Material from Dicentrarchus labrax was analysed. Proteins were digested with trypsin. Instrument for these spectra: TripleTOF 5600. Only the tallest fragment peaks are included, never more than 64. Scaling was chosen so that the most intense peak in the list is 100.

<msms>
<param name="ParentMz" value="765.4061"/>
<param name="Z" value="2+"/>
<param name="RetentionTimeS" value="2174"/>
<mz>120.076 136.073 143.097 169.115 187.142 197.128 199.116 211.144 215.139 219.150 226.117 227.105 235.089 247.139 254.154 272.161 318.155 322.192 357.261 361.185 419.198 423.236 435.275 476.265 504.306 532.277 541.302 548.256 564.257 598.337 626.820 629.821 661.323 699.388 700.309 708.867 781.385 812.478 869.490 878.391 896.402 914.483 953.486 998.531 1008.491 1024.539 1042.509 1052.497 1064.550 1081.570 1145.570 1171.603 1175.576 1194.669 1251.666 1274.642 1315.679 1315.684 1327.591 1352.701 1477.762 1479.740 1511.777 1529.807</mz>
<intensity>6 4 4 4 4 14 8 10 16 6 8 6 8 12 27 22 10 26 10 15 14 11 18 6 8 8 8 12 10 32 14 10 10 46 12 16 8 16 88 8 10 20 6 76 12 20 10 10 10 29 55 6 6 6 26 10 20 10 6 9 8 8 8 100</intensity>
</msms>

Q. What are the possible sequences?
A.
- ITGLM(+15.99)EGLTYIFR, very strong

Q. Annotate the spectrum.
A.
1529.807: p
869.490: y7
998.531: y8
1145.570: y9
699.388: y5
598.337: y4
1081.570: y9-CH4SO
254.154: b3-H2O
322.192: y2
272.161: b3
914.483: b9-H2O
1315.679: y11
435.275: y3
215.139: b2
708.867: y12++
812.478: y6
197.128: b2-H2O
419.198: int(TGLM(+15.99))
629.821: y10++
661.323: b6
532.277: b5
136.073: imm(Y)
187.142: a2

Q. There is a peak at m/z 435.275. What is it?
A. m/z 435.275 is due to y3, that is, the last 3 residues (IFR), charge 1+.